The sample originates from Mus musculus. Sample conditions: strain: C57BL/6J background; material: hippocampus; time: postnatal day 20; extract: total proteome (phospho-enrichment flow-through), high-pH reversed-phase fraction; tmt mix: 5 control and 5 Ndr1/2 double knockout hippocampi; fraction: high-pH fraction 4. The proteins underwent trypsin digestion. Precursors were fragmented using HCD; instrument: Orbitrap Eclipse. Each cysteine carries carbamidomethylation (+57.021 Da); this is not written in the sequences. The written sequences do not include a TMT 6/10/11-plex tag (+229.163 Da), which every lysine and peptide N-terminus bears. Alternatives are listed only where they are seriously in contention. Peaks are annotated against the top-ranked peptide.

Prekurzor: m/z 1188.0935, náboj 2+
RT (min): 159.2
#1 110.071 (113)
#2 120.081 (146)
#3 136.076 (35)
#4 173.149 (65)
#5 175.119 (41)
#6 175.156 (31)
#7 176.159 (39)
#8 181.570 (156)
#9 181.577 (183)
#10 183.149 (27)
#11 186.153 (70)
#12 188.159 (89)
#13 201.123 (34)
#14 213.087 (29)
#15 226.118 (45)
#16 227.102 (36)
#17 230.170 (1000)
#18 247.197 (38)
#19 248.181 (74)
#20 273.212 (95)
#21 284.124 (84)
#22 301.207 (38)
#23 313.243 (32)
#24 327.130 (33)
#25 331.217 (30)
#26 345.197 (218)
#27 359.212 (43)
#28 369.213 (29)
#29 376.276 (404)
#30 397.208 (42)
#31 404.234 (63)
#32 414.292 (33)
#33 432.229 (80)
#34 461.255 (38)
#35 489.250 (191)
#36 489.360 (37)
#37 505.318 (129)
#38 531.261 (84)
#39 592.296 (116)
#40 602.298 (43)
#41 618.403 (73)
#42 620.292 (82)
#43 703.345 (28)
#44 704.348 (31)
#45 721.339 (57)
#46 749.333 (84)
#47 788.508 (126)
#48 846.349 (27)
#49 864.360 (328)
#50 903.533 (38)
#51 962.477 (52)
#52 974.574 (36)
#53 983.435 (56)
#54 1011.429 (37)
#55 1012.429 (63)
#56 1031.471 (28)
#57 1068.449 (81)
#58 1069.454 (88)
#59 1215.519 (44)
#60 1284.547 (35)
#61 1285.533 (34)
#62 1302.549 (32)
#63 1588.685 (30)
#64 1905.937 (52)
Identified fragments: 376.28 [y1 +K], 505.32 [y2 +E], 618.40 [y3 +L], 788.51 [y5 +GL], 903.53 [y6 +D], 974.57 [y7 +A], 345.20 [b1 +D], 432.23 [b2 +S], 489.25 [b3 +G], 620.29 [b4 +M], 749.33 [b5 +E], 864.36 [b6 +D], 1011.43 [b7 +F], 1068.45 [b8 +G], 1215.52 [b9 +F], 1302.55 [b10 +S], 846.35 [b6-H2O], 1284.55 [b10-H2O], 404.23 [a2], 461.26 [a3], 592.30 [a4], 721.34 [a5], 983.44 [a7], 120.08 [imm. F], 230.17 [whole tag], 1069.45 [b8 M+1]
Suggested sequence: DSGMEDFGFSVADGLLEK, 0.99
PTMs: only the fixed ones; Molecular formula: C99[13C]8H165N21[15N]2O35S; Calculated mass: 2374.1768 Da; Precursor mass error: -1.8 ppm; Matched intensity: 64%; Bond coverage: 16 of 17; Protein's organism: Mus musculus; Precursor neutral mass: 2374.172 Da; Order not shown by the fragments: G14-L15